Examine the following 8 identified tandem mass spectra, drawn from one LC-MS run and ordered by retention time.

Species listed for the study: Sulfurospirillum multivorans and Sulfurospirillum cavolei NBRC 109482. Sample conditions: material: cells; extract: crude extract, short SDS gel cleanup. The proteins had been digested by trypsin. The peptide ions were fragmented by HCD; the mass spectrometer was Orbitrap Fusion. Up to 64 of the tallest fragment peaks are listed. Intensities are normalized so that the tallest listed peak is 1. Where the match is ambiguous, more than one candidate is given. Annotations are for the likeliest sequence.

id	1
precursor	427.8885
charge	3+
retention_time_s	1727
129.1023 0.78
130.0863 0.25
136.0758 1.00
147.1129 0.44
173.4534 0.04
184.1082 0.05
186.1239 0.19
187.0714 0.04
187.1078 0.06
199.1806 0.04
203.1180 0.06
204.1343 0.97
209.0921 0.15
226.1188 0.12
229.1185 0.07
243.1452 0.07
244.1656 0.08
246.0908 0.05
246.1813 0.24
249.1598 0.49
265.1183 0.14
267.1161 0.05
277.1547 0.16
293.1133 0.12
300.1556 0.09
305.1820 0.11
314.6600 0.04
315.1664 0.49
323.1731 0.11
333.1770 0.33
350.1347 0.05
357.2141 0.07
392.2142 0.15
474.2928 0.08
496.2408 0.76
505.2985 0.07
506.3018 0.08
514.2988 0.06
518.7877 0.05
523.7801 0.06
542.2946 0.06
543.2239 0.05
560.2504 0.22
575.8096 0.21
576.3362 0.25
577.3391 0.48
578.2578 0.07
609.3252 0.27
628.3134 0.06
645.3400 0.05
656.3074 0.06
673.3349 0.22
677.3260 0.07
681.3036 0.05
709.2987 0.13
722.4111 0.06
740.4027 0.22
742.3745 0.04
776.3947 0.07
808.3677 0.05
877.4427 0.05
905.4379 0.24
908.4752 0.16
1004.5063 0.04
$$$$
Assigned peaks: 147.1129 y1+ +K; 204.1343 y2+ +G; 333.1770 y3+ +E; 496.2408 y4+ +Y; 609.3252 y5+ +L; 722.4111 y6+ +L; 908.4752 y8+ +GE; 518.7877 y9++ +K; 575.8096 y10++ +N; 246.0908 b2+ +MN; 560.2504 b5+ +KGE; 673.3349 b6+ +L; 129.1023 y1-H2O+; 130.0863 y1-NH3+; 186.1239 y2-H2O+; 187.1078 y2-NH3+; 315.1664 y3-H2O+; 543.2239 b5-NH3+; 656.3074 b6-NH3+; 645.3400 a6+; 187.0714 int GE; 243.1452 int NK; 249.1598 int LY-CO; 265.1183 int YE-CO; 277.1547 int LY; 293.1133 int YE; 300.1556 int GEL; 350.1347 int YEG; 136.0758 imm Y
Match: MNKGELLYEGK - 0.99
Elemental formula: C56H92N14O18S; Share of listed intensity explained: 68%; Bonds covered: 9 of 10; Protein match: Phosphoribosylaminoimidazole-succinocarboxamide synthase (purC, A0AA86AMZ5); Order taken from the database: G4-E5

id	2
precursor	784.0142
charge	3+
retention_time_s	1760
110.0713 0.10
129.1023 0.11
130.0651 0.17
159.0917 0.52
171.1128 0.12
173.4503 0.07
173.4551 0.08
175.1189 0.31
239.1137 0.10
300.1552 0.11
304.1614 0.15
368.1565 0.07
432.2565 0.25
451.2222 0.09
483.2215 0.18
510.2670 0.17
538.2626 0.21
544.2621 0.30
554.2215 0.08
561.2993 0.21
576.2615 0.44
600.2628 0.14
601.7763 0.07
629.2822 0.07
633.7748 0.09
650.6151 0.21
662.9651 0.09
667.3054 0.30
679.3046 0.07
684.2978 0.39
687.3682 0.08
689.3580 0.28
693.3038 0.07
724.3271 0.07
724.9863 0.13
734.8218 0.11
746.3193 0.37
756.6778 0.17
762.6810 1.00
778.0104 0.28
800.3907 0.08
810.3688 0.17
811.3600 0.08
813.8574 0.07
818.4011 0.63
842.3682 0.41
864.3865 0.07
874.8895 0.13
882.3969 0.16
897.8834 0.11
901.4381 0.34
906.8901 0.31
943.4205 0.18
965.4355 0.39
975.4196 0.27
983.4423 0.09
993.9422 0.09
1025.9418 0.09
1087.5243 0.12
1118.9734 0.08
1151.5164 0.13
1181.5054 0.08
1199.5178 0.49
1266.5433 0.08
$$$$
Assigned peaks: 175.1189 y1+ +R; 304.1614 y2+ +E; 432.2565 y3+ +K; 561.2993 y4+ +E; 689.3580 y5+ +Q; 818.4011 y6+ +E; 965.4355 y7+ +M(+15.99); 483.2215 y7++; 1151.5164 y8+ +W; 576.2615 y8++; 1266.5433 y9+ +D; 633.7748 y9++; 684.2978 y10++ +T; 734.8218 y11++ +T; 813.8574 y13++ +SA; 842.3682 y14++ +G; 906.8901 y15++ +E; 975.4196 y16++ +H; 1025.9418 y17++ +T; 1118.9734 y19++ +GE; 746.3193 y19+++; 171.1128 b2+ +IG; 300.1552 b3+ +E; 538.2626 b5+ +TH; 667.3054 b6+ +E; 724.3271 b7+ +G; 811.3600 b8+ +S; 882.3969 b9+ +A; 983.4423 b10+ +T; 1199.5178 b12+ +TD; 600.2628 b12++; 693.3038 b13++ +W; 800.3907 y6-H2O+; 901.4381 y7-CH4SO+; 451.2222 y7-CH4SO++; 1087.5243 y8-CH4SO+; 544.2621 y8-CH4SO++; 601.7763 y9-CH4SO++; 810.3688 y14-CH4SO++; 874.8895 y15-CH4SO++; 897.8834 y15-H2O++; 943.4205 y16-CH4SO++; 993.9422 y17-CH4SO++; 864.3865 b9-H2O+; 1181.5054 b12-H2O+; 510.2670 a5+; 762.6810 precursor-CH4SO+++; 778.0104 precursor-H2O+++; 239.1137 int TH; 368.1565 int ETH; 110.0713 imm H; 159.0917 imm W
Match: IGETHEGSATTDWM(+15.99)EQEKER - 0.99
Elemental formula: C96H148N28O39S; Share of listed intensity explained: 89%; Bonds covered: 19 of 19; Protein match: Elongation factor G (fusA, A0AA86AJA1); Order taken from the database: none

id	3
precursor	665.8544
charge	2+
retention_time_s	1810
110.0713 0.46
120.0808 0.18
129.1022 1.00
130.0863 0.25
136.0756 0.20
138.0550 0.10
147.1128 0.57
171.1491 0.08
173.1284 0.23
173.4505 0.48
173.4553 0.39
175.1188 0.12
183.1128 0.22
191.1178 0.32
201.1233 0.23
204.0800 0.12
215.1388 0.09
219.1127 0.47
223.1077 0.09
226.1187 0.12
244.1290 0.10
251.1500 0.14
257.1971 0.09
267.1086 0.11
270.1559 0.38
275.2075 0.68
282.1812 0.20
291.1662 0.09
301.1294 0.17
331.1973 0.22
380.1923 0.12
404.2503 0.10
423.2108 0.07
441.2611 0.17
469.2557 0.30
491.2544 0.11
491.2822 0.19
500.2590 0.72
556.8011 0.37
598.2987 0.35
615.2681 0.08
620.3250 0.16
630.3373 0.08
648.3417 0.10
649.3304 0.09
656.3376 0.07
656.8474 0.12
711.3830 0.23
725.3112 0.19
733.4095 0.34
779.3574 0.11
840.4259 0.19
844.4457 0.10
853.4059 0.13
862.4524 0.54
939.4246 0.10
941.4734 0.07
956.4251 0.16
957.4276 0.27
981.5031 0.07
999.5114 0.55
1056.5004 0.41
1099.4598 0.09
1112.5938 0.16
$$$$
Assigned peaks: 147.1128 y1+ +K; 275.2075 y2+ +K; 491.2822 y4+ +TD; 620.3250 y5+ +E; 733.4095 y6+ +I; 862.4524 y7+ +E; 999.5114 y8+ +H; 500.2590 y8++; 1112.5938 y9+ +L; 556.8011 y9++; 630.3373 y10++ +F; 219.1127 b2+ +AF; 469.2557 b4+ +LH; 598.2987 b5+ +E; 711.3830 b6+ +I; 840.4259 b7+ +E; 941.4734 b8+ +T; 1056.5004 b9+ +D; 129.1022 y1-H2O+; 130.0863 y1-NH3+; 257.1971 y2-H2O+; 844.4457 y7-H2O+; 981.5031 y8-H2O+; 491.2544 y8-H2O++; 191.1178 a2+; 441.2611 a4+; 656.8474 precursor-H2O++; 244.1290 int DK; 251.1500 int LH; 267.1086 int HE; 380.1923 int LHE; 110.0713 imm H; 120.0808 imm F
Match: AFLHEIETDKK - 0.99
Elemental formula: C60H95N15O19; Share of listed intensity explained: 66%; Bonds covered: 10 of 10; Protein match: LPS-export porin (SMUL_0871, A0AA86DXL2); Order taken from the database: none

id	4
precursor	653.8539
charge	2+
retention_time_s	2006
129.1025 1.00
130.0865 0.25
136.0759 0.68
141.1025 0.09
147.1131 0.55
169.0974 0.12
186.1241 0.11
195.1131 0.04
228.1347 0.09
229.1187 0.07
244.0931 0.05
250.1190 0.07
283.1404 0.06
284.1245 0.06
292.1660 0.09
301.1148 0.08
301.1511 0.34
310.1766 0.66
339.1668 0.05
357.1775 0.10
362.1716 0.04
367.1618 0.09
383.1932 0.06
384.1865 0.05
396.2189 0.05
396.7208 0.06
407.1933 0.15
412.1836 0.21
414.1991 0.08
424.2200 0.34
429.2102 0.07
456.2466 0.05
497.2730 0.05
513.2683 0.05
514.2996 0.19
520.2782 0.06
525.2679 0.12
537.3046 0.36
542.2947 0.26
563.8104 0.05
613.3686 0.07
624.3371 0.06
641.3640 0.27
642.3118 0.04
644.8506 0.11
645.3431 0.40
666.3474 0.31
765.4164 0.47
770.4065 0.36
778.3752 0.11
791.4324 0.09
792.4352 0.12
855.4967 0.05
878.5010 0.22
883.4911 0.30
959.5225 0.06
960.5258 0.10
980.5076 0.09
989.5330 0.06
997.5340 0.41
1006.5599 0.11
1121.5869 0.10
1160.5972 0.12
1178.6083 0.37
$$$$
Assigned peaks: 147.1131 y1+ +K; 310.1766 y2+ +Y; 424.2200 y3+ +N; 537.3046 y4+ +L; 666.3474 y5+ +E; 765.4164 y6+ +V; 878.5010 y7+ +I; 1006.5599 y8+ +Q; 1121.5869 y9+ +D; 1178.6083 y10+ +G; 186.1241 b2+ +KG; 301.1511 b3+ +D; 429.2102 b4+ +Q; 542.2947 b5+ +I; 641.3640 b6+ +V; 770.4065 b7+ +E; 883.4911 b8+ +L; 997.5340 b9+ +N; 1160.5972 b10+ +Y; 129.1025 y1-H2O+; 130.0865 y1-NH3+; 292.1660 y2-H2O+; 407.1933 y3-NH3+; 520.2782 y4-NH3+; 989.5330 y8-NH3+; 169.0974 b2-NH3+; 283.1404 b3-H2O+; 284.1245 b3-NH3+; 412.1836 b4-NH3+; 525.2679 b5-NH3+; 624.3371 b6-NH3+; 980.5076 b9-NH3+; 514.2996 a5+; 613.3686 a6+; 855.4967 a8+; 644.8506 precursor-H2O++; 645.3431 precursor-NH3++; 228.1347 int LN; 229.1187 int VE; 244.0931 int DQ; 301.1148 int GDQ; 357.1775 int DQI; 414.1991 int GDQI; 456.2466 int DQIV; 136.0759 imm Y
Match: KGDQIVELNYK - 0.99
Elemental formula: C58H95N15O19; Share of listed intensity explained: 89%; Bonds covered: 10 of 10; Protein match: Pyruvate-ferredoxin/flavodoxin oxidoreductase (por, A0AA86AQI5); Order taken from the database: none

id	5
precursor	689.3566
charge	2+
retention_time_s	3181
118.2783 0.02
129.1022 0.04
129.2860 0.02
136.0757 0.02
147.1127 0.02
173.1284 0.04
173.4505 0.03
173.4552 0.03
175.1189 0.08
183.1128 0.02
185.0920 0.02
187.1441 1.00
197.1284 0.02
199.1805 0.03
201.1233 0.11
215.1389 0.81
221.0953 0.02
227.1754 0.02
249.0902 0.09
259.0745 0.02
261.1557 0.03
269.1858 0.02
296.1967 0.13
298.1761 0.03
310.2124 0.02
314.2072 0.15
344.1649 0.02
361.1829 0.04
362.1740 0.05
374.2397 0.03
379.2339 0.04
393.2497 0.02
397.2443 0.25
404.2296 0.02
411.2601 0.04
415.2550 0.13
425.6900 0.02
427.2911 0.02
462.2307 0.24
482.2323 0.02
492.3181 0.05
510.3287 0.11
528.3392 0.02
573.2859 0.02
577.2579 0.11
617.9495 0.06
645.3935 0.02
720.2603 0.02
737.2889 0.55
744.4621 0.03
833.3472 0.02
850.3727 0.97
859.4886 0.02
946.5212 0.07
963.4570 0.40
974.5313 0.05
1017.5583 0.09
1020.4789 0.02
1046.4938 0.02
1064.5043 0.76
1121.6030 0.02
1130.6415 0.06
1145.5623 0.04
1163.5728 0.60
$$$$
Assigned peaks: 175.1189 y1+ +R; 361.1829 y3+ +GE; 462.2307 y4+ +T; 577.2579 y5+ +D; 737.2889 y6+ +C(+57.02); 850.3727 y7+ +L; 425.6900 y7++; 963.4570 y8+ +I; 482.2323 y8++; 1064.5043 y9+ +T; 1163.5728 y10+ +V; 215.1389 b2+ +TI; 314.2072 b3+ +V; 415.2550 b4+ +T; 528.3392 b5+ +I; 720.2603 y6-NH3+; 833.3472 y7-NH3+; 1046.4938 y9-H2O+; 1145.5623 y10-H2O+; 573.2859 y10-H2O++; 197.1284 b2-H2O+; 296.1967 b3-H2O+; 397.2443 b4-H2O+; 510.3287 b5-H2O+; 187.1441 a2+; 173.1284 int VT-CO; 183.1128 int VT-H2O; 199.1805 int IL-CO; 201.1233 int VT; 227.1754 int IL; 427.2911 int IVTI
Match: TIVTILC(+57.02)DTGER - 0.99
Elemental formula: C57H100N16O21S; Share of listed intensity explained: 86%; Bonds covered: 9 of 11; Order taken from the database: T1-I2, G10-E11

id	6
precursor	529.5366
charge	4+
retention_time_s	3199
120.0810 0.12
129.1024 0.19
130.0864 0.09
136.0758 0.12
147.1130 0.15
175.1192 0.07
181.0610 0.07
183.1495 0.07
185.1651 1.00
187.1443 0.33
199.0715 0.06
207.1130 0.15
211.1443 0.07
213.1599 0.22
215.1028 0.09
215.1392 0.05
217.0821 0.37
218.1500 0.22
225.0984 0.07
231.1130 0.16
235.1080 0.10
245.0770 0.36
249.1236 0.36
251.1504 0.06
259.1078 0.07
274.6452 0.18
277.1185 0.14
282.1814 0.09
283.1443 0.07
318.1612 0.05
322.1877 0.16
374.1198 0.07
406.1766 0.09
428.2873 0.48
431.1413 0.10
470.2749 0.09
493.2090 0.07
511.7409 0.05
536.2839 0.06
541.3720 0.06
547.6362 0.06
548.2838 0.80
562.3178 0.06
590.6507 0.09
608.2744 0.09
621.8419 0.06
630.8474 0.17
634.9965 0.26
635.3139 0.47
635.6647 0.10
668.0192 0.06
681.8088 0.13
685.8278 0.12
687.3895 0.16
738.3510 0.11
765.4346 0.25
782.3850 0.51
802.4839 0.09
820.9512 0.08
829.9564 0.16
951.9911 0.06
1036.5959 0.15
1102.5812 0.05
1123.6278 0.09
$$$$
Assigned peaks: 147.1130 y1+ +K; 218.1500 y2+ +A; 428.2873 y4+ +PI; 541.3720 y5+ +I; 802.4839 y7+ +NF; 470.2749 y8++ +H; 1036.5959 y9+ +P; 1123.6278 y10+ +S; 562.3178 y10++; 630.8474 y11++ +H; 687.3895 y12++ +I; 765.4346 y14++ +GV; 829.9564 y15++ +E; 951.9911 y17++ +DE; 634.9965 y17+++; 668.0192 y18+++ +V; 213.1599 b2+ +LV; 129.1024 y1-H2O+; 130.0864 y1-NH3+; 621.8419 y11-H2O++; 820.9512 y15-H2O++; 185.1651 a2+; 282.1814 int PIA; 374.1198 int DEE; 431.1413 int DEEG; 120.0810 imm F
Match: LVDEEGVIHSPHNFIPIAK - 0.99
Elemental formula: C97H151N25O28; Share of listed intensity explained: 43%; Bonds covered: 14 of 18; Protein match: Diguanylate cyclase (SMUL_0449, A0AA86DYT2); Order taken from the database: D3-E4, G6-V7, N13-F14, P16-I17
Likely interfering peptide: EFFSPEFR [z=2] - 175.1192 y1+; 277.1185 b2+; 322.1877 y2+; 548.2838 y4+; 608.2744 b5+; 635.3139 y5+; 782.3850 y6+

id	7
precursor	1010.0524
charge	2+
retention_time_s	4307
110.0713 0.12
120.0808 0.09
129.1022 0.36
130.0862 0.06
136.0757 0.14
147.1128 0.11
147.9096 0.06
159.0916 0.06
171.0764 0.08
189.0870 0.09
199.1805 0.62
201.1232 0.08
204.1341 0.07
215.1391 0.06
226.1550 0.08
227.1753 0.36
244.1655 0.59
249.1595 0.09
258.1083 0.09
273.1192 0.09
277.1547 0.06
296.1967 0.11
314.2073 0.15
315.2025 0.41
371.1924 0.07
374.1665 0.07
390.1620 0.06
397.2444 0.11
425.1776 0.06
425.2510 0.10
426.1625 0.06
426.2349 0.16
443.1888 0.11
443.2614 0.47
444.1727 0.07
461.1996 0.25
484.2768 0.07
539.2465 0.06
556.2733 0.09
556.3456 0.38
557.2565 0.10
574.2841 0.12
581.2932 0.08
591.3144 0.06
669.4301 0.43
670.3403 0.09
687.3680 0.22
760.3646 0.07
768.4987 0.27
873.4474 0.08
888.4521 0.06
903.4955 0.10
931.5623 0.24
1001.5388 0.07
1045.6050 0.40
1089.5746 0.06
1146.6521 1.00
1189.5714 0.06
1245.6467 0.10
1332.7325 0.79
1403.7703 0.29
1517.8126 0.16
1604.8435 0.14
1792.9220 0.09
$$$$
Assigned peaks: 147.1128 y1+ +K; 244.1655 y2+ +P; 315.2025 y3+ +A; 443.2614 y4+ +Q; 556.3456 y5+ +I; 669.4301 y6+ +L; 768.4987 y7+ +V; 931.5623 y8+ +Y; 1045.6050 y9+ +N; 1146.6521 y10+ +T; 1332.7325 y11+ +W; 1403.7703 y12+ +A; 1517.8126 y13+ +N; 1604.8435 y14+ +S; 1792.9220 y16+ +ST; 227.1753 b2+ +LI; 314.2073 b3+ +S; 687.3680 b7+; 873.4474 b8+ +W; 129.1022 y1-H2O+; 130.0862 y1-NH3+; 226.1550 y2-H2O+; 425.2510 y4-H2O+; 426.2349 y4-NH3+; 888.4521 y16-NH3++; 296.1967 b3-H2O+; 397.2444 b4-H2O+; 484.2768 b5-H2O+; 670.3403 b7-NH3+; 199.1805 a2+; 1001.5388 precursor-NH3++; 171.0764 int ST-H2O; 189.0870 int ST; 201.1232 int IS; 273.1192 int SNA; 374.1665 int TSNA; 390.1620 int STSN; 136.0757 imm Y; 159.0916 imm W
Match: LISTSNAWTNYVLIQAPK - 0.99
Elemental formula: C93H147N23O27; Share of listed intensity explained: 81%; Bonds covered: 16 of 17; Protein match: Lipoprotein (SMUL_0883, A0AA86DZ79); Order taken from the database: none

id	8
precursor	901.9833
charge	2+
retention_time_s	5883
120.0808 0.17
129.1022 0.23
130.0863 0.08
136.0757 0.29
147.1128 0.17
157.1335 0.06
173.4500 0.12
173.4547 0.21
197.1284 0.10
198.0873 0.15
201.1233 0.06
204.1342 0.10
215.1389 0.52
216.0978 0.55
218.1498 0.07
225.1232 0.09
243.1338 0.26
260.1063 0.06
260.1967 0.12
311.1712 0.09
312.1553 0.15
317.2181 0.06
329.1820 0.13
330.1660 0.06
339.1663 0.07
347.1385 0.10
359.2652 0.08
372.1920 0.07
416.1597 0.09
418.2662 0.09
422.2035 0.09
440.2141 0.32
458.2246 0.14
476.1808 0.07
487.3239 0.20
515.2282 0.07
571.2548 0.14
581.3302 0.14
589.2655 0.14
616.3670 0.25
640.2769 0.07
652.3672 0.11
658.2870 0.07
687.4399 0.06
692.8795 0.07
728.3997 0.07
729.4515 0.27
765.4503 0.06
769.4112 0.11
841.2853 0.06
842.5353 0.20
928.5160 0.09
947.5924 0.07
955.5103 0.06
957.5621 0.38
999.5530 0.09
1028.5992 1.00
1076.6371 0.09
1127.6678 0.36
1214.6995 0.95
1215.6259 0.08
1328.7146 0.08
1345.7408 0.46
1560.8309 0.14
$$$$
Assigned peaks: 147.1128 y1+ +K; 260.1967 y2+ +L; 359.2652 y3+ +V; 487.3239 y4+ +Q; 616.3670 y5+ +E; 729.4515 y6+ +I; 842.5353 y7+ +I; 957.5621 y8+ +D; 1028.5992 y9+ +A; 1127.6678 y10+ +V; 1214.6995 y11+ +S; 1345.7408 y12+ +M; 1560.8309 y14+ +SQ; 243.1338 b2+ +EI; 330.1660 b3+ +S; 458.2246 b4+ +Q; 589.2655 b5+ +M; 129.1022 y1-H2O+; 130.0863 y1-NH3+; 1328.7146 y12-NH3+; 728.3997 y13-H2O++; 225.1232 b2-H2O+; 312.1553 b3-H2O+; 440.2141 b4-H2O+; 571.2548 b5-H2O+; 658.2870 b6-H2O+; 215.1389 a2+; 198.0873 int SQ-H2O; 201.1233 int IS; 216.0978 int SQ; 260.1063 int QM; 311.1712 int ISQ-H2O; 329.1820 int ISQ; 347.1385 int SQM
Match: EISQMSVADIIEQVLK - 0.99
Elemental formula: C78H135N19O27S; Share of listed intensity explained: 74%; Bonds covered: 14 of 15; Order taken from the database: E1-I2